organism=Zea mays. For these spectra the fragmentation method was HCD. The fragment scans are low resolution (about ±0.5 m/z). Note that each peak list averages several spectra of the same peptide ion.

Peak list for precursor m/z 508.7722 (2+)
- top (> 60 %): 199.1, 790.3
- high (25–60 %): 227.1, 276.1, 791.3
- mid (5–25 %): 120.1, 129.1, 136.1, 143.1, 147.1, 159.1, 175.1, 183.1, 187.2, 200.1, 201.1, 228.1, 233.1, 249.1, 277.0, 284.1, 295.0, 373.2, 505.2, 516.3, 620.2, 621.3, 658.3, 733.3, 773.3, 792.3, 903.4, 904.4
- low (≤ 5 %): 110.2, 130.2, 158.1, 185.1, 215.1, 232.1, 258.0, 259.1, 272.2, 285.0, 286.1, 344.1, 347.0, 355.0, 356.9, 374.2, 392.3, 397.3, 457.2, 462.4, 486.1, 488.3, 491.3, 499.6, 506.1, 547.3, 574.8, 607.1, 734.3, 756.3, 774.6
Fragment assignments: 158.1 [y1-17], 175.1 [y1], 199.1 [a2], 227.1 [b2], 258.0 [y2-18], 276.1 [y2], 284.1 [b3], 373.2 [y3-18], 397.3 [b4], 505.2 [y4], 506.1 [y4+i], 620.2 [y5], 621.3 [y5+i], 733.3 [y6], 734.3 [y6+i], 773.3 [y7-17], 790.3 [y7], 791.3 [y7+i], 903.4 [y8], 904.4 [y8+i]
Rank 1: LLGLDNDTR (very strong, 99%)
Modified residues: none
Elemental formula: C42H73N13O16